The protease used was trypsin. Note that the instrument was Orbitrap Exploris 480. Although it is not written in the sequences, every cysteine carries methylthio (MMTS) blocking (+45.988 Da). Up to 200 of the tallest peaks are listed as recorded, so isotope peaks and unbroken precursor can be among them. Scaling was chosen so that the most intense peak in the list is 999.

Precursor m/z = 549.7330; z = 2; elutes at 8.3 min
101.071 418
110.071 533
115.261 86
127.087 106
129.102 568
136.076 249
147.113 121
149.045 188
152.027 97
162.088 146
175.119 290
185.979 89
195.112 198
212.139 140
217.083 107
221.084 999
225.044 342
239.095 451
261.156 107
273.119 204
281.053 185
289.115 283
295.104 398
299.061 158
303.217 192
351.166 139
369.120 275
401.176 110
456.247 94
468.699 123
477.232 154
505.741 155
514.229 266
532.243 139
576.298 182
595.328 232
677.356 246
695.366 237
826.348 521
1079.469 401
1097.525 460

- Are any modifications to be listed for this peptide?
  Negative.

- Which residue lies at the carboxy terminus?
  The residue is lysine (K).

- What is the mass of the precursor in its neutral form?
  In daltons, 1097.451, from (m/z − 1.00728) × 2.

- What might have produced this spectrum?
  SGQCTVESNK
Probability: 99%
Not ruled out: none found

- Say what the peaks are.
  147.113 → y1
261.156 → y2
477.232 → y4
576.298 → y5
677.356 → y6
826.348 → y7
273.119 → b3
129.102 → y1-H2O
468.699 → y8-H2O++
101.071 → Imm-Q

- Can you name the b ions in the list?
  b3.

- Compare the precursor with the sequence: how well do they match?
  A theoretical m/z of 549.7313 puts the error at +3.0 ppm.

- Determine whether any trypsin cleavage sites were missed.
  Missed cleavages: none.

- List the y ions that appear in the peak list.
  y1, y2, y4, y5, y6 and y7.